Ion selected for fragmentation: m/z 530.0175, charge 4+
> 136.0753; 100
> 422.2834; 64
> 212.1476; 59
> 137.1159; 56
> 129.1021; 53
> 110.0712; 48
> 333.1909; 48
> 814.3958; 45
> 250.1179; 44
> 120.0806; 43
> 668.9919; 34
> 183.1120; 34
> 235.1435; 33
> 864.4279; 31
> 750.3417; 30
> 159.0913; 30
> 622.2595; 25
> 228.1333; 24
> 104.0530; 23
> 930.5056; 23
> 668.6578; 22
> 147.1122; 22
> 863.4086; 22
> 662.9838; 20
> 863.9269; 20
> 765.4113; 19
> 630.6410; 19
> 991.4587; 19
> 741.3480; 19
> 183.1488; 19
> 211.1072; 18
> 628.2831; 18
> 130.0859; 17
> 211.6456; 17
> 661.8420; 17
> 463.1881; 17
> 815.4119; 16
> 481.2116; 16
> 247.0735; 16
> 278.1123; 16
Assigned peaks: y1 +K at 147.11; y2 +W at 333.19; y4 +C[Carbamidomethyl]E at 622.26; y6 +LQ at 863.41; y7 +Q at 991.46; y11^2 at 750.34; y12^2 +K at 814.40; y13^2 +V at 863.93; y14^3 +Y at 630.64; y15^3 +N at 668.66; b2 +LN at 228.13; y1-18 at 129.10; y1-17 at 130.09; y11-18^2 at 741.35; b2-17 at 211.11; internal-NY-28 at 250.12; internal-NY at 278.11; immonium H at 110.07; immonium Y at 136.08; immonium W at 159.09; y15^3+i at 668.99; y13^2+i at 864.43
Peptide: LNYVKEELHQLQC[Carbamidomethyl]EWK
Confidence in the match: 0.99
Could also be: -
PTMs: carbamidomethylation on C13 | Error: -0.1 ppm | Cleavages seen: 10 of 15 | Protein match: Midasin (MDN1, Q9NU22) | Location: 3251-3266 | Species: Homo sapiens | Observed mass: 2116.041 Da | Residues whose order the peaks leave open: E6-H9, L11-Q12, C13-E14

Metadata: The sample was sourced from Homo sapiens. The sample: extract: whole proteome; method: triplex SILAC (light/medium/heavy), basic reversed-phase fractionation, Q Exactive; silac mix: light lenalidomide 1 uM, medium lenalidomide 10 uM, heavy DMSO; fraction: 07. Protease: trypsin. The fragmentation method was HCD.